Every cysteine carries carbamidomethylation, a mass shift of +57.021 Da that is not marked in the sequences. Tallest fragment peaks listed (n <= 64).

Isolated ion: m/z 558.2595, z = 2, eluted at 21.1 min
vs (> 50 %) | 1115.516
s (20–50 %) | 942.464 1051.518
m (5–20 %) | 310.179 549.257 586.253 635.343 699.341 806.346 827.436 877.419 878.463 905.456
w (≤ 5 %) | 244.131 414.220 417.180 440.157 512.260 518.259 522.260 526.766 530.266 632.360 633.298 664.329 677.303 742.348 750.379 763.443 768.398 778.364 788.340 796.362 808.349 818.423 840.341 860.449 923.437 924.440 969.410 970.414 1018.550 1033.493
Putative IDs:
* (ac)-MDKLM(ox)EYK [0.99]
Mods: acetylation on the N-terminus and oxidation on M5
Formula: C48H78N10O16S2
Calculated monoisotopic mass: 1114.5039 Da
Precursor error: +0.5 ppm
Measured neutral mass: 1114.504 Da
Assignments: 1115.516: p | 942.464: y7 | 699.341: y5 | 806.346: b6 | 878.463: y7-CH4SO | 827.436: y6 | 310.179: y2 | 635.343: y5-CH4SO | 586.253: y4 | 549.257: p-H2O++ | 677.303: b5 | 530.266: b4 | 414.220: y6++ | 522.260: y4-CH4SO | 512.260: b4-H2O | 742.348: b6-CH4SO | 763.443: y6-CH4SO | 788.340: b6-H2O | 969.410: b7 | 417.180: b3

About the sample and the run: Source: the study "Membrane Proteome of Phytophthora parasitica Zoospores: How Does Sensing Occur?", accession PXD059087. Origin (species): Phytophthora nicotianae. Sample details: material: zoospore flagella membrane fraction; time: zoospore stage; medium: V8 liquid medium, then 2% water agar for 7 days, zoospores released in water; extract: membrane-enriched (Mem-PER), SDS-PAGE gel band in-gel tryptic digest. Proteolytic enzyme: trypsin. The instrument in this experiment was timsTOF Pro.